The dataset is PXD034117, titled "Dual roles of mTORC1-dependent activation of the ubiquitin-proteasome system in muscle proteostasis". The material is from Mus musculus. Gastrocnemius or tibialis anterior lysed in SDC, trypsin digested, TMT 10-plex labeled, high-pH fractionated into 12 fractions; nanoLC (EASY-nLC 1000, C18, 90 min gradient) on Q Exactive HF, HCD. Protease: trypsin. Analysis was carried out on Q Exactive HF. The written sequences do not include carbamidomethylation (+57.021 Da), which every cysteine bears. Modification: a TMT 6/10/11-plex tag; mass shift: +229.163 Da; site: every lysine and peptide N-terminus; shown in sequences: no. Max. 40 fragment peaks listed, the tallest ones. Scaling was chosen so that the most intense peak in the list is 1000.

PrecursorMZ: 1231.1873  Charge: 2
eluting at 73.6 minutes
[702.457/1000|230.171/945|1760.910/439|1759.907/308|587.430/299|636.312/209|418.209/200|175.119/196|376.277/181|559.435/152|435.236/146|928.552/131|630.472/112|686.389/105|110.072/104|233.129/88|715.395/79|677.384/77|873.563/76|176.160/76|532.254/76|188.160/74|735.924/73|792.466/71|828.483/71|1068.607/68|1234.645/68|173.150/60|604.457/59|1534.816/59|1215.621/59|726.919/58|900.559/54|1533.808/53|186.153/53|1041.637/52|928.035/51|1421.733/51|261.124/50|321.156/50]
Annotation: 175.119 (y1), 435.236 (y3), 636.312 (y5), 1234.645 (y11), 1533.808 (y13), 1759.907 (y15), 587.430 (b1), 702.457 (b2), 928.552 (b4), 1041.637 (b5), 686.389 (b8^2), 735.924 (b9^2), 792.466 (b10^2), 321.156 (y2-NH3), 418.209 (y3-NH3), 532.254 (y4-NH3), 677.384 (b8-H2O^2), 726.919 (b9-H2O^2), 559.435 (a1), 900.559 (a4), 233.129 (int PY-CO), 261.124 (int PY), 230.171 (tag ion), 1534.816 (y13 M+1), 1760.910 (y15 M+1)
Potential peptides:
1. KDPELWGSVLLESNPYR, probability 99%
Modified residues: only the fixed ones
Theoretical neutral mass: 2460.3419 Da
Error: +7.4 ppm
Matched intensity: 81%
Bonds covered: 11 of 16
Residues whose order the peaks leave open: P3-E4, G7-S8, L11-E12, S13-N14, P15-Y16